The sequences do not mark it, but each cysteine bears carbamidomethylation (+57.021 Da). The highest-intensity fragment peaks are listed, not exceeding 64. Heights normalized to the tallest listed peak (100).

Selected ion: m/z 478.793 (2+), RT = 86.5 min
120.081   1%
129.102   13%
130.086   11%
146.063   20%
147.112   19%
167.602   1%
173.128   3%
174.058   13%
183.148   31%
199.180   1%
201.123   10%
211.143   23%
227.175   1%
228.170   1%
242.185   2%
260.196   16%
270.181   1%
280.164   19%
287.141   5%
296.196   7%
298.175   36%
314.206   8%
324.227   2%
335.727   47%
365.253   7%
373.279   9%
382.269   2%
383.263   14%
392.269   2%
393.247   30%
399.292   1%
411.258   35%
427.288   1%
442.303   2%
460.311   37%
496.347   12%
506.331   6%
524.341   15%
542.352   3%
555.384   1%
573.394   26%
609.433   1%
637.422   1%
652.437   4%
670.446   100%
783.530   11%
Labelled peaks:
y(1)+	147.11
y(2)+	260.20
y(3)+	373.28
y(4)+	460.31
y(5)+	573.39
y(6)+	670.45
y(6)++	335.73
y(7)+	783.53
y(7)++	392.27
b(1)+	174.06
b(2)+	287.14
y(1)-H2O+	129.10
y(1)-NH3+	130.09
y(2)-H2O+	242.19
y(4)-H2O+	442.30
y(5)-H2O+	555.38
y(6)-H2O+	652.44
y(7)-H2O++	383.26
a(1)+	146.06
int. LS-CO	173.13
int. LP-CO	183.15
int. LL-CO	199.18
int. LS	201.12
int. LP	211.14
int. LL	227.18
int. PLS-H2O	280.16
int. LSL-H2O	296.20
int. PLS	298.18
int. LSL	314.21
int. LPL	324.23
int. LPLS	411.26
int. LSLL	427.29
int. PLSLL	524.34
Best match: [Acetyl]-MLPLSLLK [near certain, 99%]
PTMs: acetylation on the N-terminus
Elemental formula: C45H81N9O11S
Calculated mass: 955.5776 Da
Intensity explained: 89%
Bonds covered: 7 of 7
Protein: U6 snRNA-associated Sm-like protein LSm4 (Lsm4, Q9QXA5)
Protein positions: 1-8
Species: Mus musculus
Precursor neutral mass: 955.571 Da

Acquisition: The material is from Mus musculus. Proteins were subjected to digestion with trypsin. Instrument: Q Exactive HF; fragmentation: HCD.